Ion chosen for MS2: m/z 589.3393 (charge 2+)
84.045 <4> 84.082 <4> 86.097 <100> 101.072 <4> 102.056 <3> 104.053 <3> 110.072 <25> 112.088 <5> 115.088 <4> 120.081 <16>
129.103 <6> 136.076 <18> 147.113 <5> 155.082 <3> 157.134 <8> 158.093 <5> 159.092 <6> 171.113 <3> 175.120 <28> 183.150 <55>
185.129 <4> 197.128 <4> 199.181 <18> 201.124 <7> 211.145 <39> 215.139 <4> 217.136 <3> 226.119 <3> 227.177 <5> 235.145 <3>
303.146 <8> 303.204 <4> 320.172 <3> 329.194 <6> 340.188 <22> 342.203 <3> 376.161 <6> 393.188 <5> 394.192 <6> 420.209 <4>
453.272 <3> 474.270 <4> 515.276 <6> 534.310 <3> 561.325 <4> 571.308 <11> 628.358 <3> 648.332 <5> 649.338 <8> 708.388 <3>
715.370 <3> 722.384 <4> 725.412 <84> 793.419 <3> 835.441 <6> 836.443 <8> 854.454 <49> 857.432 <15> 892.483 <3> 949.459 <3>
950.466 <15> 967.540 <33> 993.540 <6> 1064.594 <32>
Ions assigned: 175.120 (y1 +R), 329.194 (y3 +GP), 515.276 (y4 +W), 628.358 (y5 +L), 725.412 (y6 +P), 854.454 (y7 +E), 967.540 (y8 +I), 1064.594 (y9 +P), 211.145 (b2 +IP), 453.272 (b4 +IE), 158.093 (y1-17), 708.388 (y6-17), 836.443 (y7-18), 183.150 (a2), 155.082 (int(GP)), 340.188 (int(PIE)), 84.045 (Imm-E-18), 86.097 (Imm-L/I), 102.056 (Imm-E), 112.088 (Imm-R-17), 159.092 (Imm-W)
Matches:
- IPIEPLWGPR (99%)
Elemental formula: C57H88N14O13; Theoretical neutral mass: 1176.6655 Da; Matched intensity: 64%; Protein: Acyl-CoA thioesterase 2 (tesB1, A0ABY3YVN0); Position in protein: 215-224; Species: Streptomyces rimosus; Measured neutral mass: 1176.664 Da

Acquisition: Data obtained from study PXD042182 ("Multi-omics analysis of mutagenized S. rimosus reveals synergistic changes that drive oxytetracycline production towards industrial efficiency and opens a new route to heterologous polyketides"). The sample is from Streptomyces rimosus subsp. rimosus. The sample: material: cells. Peptides were produced with trypsin as the protease. Measurements were performed with Q Exactive HF as the instrument. These are deconvoluted peaks, so an ion of higher charge, the precursor included, can appear at its 1+ m/z.